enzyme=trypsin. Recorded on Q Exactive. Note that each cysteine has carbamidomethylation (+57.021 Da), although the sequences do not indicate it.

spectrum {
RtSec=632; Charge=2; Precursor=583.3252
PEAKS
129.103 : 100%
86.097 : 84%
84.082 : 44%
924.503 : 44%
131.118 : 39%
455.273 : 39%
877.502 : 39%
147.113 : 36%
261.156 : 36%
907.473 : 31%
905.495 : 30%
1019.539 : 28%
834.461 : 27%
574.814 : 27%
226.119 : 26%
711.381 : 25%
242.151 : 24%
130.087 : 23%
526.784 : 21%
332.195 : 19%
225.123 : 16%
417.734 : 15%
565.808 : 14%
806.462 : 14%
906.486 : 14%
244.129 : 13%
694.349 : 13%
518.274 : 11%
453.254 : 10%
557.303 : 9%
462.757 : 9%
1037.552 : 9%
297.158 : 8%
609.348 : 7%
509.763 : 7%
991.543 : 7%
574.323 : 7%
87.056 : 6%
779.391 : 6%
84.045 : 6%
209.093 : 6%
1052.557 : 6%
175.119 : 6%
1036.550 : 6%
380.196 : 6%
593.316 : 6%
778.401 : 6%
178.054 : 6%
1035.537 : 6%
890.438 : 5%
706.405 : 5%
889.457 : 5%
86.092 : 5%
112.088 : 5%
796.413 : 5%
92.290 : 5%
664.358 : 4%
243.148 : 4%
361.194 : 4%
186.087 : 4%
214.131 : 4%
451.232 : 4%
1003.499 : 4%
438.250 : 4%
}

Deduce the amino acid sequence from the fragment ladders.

Precursor: m/z 583.3252; charge: 2+; neutral mass: 1164.636 Da.

y series, C-terminal residue first, counted from water plus a proton (19.018):
y1 147.113: +128.095 = K
y2 261.156: +114.043 = N
y3 332.195: +71.039 = A
y5 557.303: +225.108 = perhaps P + Q (order unknown)
y7 711.381: +154.078 = perhaps G + P (order unknown)
y9 924.503: +213.122 = perhaps G + R, or N + V (order unknown)
y10 1052.557: +128.054 = Q
From the end of the y ladder to the whole peptide (MH+): 113.09 = L/I

The b-ion series, read from the N-terminus, with a start of 1.007 (one proton):
b2 242.151: +241.144 = perhaps L/I + Q (order unknown)
b4 455.273: +213.122 = perhaps G + R, or N + V (order unknown)
b6 609.348: +154.075 = perhaps G + P (order unknown)
b7 706.405: +97.057 = P
b8 834.461: +128.056 = Q
b9 905.495: +71.034 = A
b10 1019.539: +114.044 = N
From the last b ion to the whole peptide (MH+ - H2O): 128.09 = K

Reading, N- to C-terminus: LQ<213.122><154.075>PQANK (unresolved stretches are given as masses). Mass does not tell L from I, so L stands for either.

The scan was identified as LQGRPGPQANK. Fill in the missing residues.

Gap 213.122 -> GR (213.123)
Gap 154.075 -> PG (154.074)
Total: 1164.636 Da calculated, 1164.636 Da from the precursor.

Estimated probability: 99%
Ion assignments:
y1-H2O+ 129.10
Imm-L/I 86.10
Imm-K-NH3 84.08
y9+ 924.50
b4+ 455.27
a9+ 877.50
y1+ 147.11
y2+ 261.16
y9-NH3+ 907.47
b9+ 905.50
b10+ 1019.54
b8+ 834.46
p-NH3++ 574.81
PQ internal 226.12
y7+ 711.38
b2+ 242.15
y1-NH3+ 130.09
y10++ 526.78
y3+ 332.20
b2-NH3+ 225.12
b8++ 417.73
a8+ 806.46
y2-NH3+ 244.13
y7-NH3+ 694.35
y10-NH3++ 518.27
b9++ 453.25
y5+ 557.30
y9++ 462.76
PQA internal 297.16
b6+ 609.35
a10+ 991.54
p-H2O++ 574.32
Imm-N 87.06
Imm-Q-NH3 84.05
y10+ 1052.56
PGPQ internal 380.20
y10-NH3+ 1035.54
b7+ 706.41
Imm-R-NH3 112.09
y2-H2O+ 243.15
QG internal 186.09
GR internal 214.13
PGPQA internal 451.23
b4-NH3+ 438.25